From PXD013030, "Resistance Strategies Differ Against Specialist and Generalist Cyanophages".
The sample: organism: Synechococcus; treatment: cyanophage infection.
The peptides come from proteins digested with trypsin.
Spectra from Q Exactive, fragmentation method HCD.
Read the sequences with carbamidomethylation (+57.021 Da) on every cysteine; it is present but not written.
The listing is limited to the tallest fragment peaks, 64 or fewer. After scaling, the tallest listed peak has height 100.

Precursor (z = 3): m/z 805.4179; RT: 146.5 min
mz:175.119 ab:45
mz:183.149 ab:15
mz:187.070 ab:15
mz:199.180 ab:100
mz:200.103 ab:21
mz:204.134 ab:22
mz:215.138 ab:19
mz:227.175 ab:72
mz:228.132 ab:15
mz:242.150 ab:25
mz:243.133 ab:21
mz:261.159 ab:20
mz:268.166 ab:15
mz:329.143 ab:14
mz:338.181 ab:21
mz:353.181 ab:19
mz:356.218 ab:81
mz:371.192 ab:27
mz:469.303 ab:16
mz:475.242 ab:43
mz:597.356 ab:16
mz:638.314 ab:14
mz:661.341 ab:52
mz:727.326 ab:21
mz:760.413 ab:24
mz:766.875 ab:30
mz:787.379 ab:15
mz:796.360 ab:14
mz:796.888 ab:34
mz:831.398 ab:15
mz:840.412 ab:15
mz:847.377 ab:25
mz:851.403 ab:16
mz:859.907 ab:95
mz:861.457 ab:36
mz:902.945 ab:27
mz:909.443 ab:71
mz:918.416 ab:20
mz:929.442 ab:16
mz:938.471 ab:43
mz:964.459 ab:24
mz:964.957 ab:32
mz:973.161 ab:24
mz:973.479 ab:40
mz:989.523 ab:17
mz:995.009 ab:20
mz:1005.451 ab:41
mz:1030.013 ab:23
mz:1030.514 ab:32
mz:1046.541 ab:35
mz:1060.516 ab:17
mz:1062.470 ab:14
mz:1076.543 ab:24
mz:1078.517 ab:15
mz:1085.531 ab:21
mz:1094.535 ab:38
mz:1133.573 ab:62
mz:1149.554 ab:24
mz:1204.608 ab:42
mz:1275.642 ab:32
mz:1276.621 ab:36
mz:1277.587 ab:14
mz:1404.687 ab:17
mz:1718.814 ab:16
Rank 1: IIELQVGEGAEAASGQTVSVHYR
Probability correct: 0.99
Precursor error: +3.4 ppm
Intensity explained: 70%
Backbone bonds with an ion: 19 of 22
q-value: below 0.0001
Neutral mass: 2413.232 Da
Order not shown by the fragments: G9-A10, S19-V20
Interpreted peaks:
mz:175.119 ab:45 [y1]
mz:183.149 ab:15 [unknown]
mz:187.070 ab:15 [int(GE)]
mz:199.180 ab:100 [a2]
mz:200.103 ab:21 [unknown]
mz:204.134 ab:22 [unknown]
mz:215.138 ab:19 [int(IE-CO)]
mz:227.175 ab:72 [b2]
mz:228.132 ab:15 [int(QV)]
mz:242.150 ab:25 [int(LQ)]
mz:243.133 ab:21 [int(IE)]
mz:261.159 ab:20 [unknown]
mz:268.166 ab:15 [unknown]
mz:329.143 ab:14 [int(GAEA)]
mz:338.181 ab:21 [y2]
mz:353.181 ab:19 [int(ELQ-H2O)]
mz:356.218 ab:81 [b3]
mz:371.192 ab:27 [int(ELQ)]
mz:469.303 ab:16 [b4]
mz:475.242 ab:43 [y3]
mz:597.356 ab:16 [b5]
mz:638.314 ab:14 [unknown]
mz:661.341 ab:52 [y5]
mz:727.326 ab:21 [unknown]
mz:760.413 ab:24 [y6]
mz:766.875 ab:30 [y15 2+]
mz:787.379 ab:15 [unknown]
mz:796.360 ab:14 [unknown]
mz:796.888 ab:34 [unknown]
mz:831.398 ab:15 [y16 2+]
mz:840.412 ab:15 [unknown]
mz:847.377 ab:25 [unknown]
mz:851.403 ab:16 [y17-NH3 2+]
mz:859.907 ab:95 [y17 2+]
mz:861.457 ab:36 [y7]
mz:902.945 ab:27 [unknown]
mz:909.443 ab:71 [y18 2+]
mz:918.416 ab:20 [unknown]
mz:929.442 ab:16 [unknown]
mz:938.471 ab:43 [unknown]
mz:964.459 ab:24 [y19-H2O 2+]
mz:964.957 ab:32 [y19-NH3 2+]
mz:973.161 ab:24 [unknown]
mz:973.479 ab:40 [y19 2+]
mz:989.523 ab:17 [y8]
mz:995.009 ab:20 [unknown]
mz:1005.451 ab:41 [unknown]
mz:1030.013 ab:23 [y20 2+]
mz:1030.514 ab:32 [b21-NH3 2+]
mz:1046.541 ab:35 [y9]
mz:1060.516 ab:17 [unknown]
mz:1062.470 ab:14 [unknown]
mz:1076.543 ab:24 [unknown]
mz:1078.517 ab:15 [unknown]
mz:1085.531 ab:21 [y21-H2O 2+]
mz:1094.535 ab:38 [y21 2+]
mz:1133.573 ab:62 [y10]
mz:1149.554 ab:24 [unknown]
mz:1204.608 ab:42 [y11]
mz:1275.642 ab:32 [y12]
mz:1276.621 ab:36 [unknown]
mz:1277.587 ab:14 [unknown]
mz:1404.687 ab:17 [y13]
mz:1718.814 ab:16 [y17]